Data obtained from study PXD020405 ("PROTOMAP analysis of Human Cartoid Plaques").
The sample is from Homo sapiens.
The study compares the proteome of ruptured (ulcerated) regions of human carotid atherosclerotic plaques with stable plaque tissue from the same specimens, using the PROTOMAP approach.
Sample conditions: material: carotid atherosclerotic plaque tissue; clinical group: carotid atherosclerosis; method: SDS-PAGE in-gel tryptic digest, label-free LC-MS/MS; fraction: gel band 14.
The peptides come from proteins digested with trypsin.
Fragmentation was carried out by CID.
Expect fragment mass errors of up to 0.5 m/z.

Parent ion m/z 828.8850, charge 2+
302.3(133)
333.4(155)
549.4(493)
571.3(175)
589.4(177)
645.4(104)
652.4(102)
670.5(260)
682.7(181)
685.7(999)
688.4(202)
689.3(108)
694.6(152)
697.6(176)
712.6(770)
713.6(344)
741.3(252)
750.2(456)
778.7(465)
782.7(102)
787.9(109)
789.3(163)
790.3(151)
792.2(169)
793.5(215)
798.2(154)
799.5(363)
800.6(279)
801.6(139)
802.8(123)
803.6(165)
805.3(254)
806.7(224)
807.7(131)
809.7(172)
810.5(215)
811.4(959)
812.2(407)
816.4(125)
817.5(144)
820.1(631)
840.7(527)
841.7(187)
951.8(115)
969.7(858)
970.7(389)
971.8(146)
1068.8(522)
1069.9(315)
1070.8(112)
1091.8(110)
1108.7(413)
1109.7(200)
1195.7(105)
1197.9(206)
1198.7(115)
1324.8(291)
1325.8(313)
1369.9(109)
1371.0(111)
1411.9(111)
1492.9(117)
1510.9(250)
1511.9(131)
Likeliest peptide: GTED(cam)EVEKYSESVK
Estimated confidence: low
Not ruled out: GTEDE(cam)VEKYSESVK [very low]
Localization is not certain.
Neutral mass: 1655.755 Da
Ion assignments for the first candidate:
* 333.4 = y3
* 549.4 = y5
* 571.3 = b5-H2O
* 589.4 = b5
* 670.5 = b6-H2O
* 685.7 = y11^2
* 688.4 = b6
* 689.3 = b6+i
* 694.6 = y6-H2O
* 712.6 = y6
* 713.6 = y6+i
* 750.2 = y12^2
* 799.5 = b7-H2O
* 817.5 = b7
* 820.1 = prec-H2O^2
* 840.7 = y7
* 841.7 = y7+i
* 969.7 = y8
* 970.7 = y8+i
* 1068.8 = y9
* 1069.9 = y9+i
* 1108.7 = b9
* 1109.7 = b9+i
* 1195.7 = b10
* 1197.9 = y10
* 1198.7 = y10+i
* 1324.8 = b11
* 1369.9 = y11
* 1371.0 = y11+i
* 1411.9 = b12
* 1492.9 = b13-H2O
* 1510.9 = b13
* 1511.9 = b13+i